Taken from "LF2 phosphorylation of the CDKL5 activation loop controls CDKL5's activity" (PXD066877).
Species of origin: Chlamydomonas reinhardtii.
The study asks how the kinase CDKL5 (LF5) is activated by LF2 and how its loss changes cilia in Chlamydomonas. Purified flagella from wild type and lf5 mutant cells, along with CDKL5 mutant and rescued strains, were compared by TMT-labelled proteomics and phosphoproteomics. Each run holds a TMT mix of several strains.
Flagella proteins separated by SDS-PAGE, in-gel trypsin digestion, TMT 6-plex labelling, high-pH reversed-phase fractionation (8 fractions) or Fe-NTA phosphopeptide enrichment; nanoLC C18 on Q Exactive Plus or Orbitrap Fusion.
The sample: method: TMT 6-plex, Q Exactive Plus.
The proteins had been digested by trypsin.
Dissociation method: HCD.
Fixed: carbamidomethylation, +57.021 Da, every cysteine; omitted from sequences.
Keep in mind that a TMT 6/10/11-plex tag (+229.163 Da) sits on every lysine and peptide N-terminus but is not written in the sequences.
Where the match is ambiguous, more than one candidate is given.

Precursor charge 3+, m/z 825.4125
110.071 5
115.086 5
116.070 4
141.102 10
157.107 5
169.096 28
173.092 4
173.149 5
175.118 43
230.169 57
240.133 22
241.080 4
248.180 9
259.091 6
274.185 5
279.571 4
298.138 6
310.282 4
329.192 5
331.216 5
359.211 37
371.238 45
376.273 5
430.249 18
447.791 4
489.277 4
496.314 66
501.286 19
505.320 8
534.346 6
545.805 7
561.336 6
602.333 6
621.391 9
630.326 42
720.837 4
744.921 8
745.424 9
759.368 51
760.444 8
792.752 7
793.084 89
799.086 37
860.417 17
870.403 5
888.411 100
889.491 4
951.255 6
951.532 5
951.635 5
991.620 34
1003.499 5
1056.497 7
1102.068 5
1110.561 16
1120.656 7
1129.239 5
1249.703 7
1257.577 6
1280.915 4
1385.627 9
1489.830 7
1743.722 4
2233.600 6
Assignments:
y1: 175.12
y2: 274.19
y3: 371.24
b1: 359.21
b2: 430.25
b3: 501.29
b4: 630.33
b5: 759.37
b6: 888.41
b8: 1056.50
b11: 1385.63
y1-18: 157.11
y6-98^2: 447.79
y7-98: 991.62
y7-98^2: 496.31
y8-98: 1120.66
y9-98: 1249.70
y12-98^2: 744.92
b6-18: 870.40
b15-98^2: 1003.50
a1: 331.22
a4: 602.33
a6: 860.42
precursor-98^3: 792.75
PA-28 internal: 141.10
PA internal: 169.10
PAA internal: 240.13
EE-18 internal: 241.08
EE internal: 259.09
EPA internal: 298.14
intact tag: 230.17
y12-98^2 M+1: 745.42
Best candidate: EAAEEEPAAEEPPKS(+79.97)PVR 99%
Molecular formula: C98[13C]8H171N24[15N]2O39P
Precursor mass error: +0.5 ppm
Bond coverage: 11 of 17
From protein: Uncharacterized protein (CHLRE_09g387912v5, A0A2K3DDV8)
Observed mass: 2473.216 Da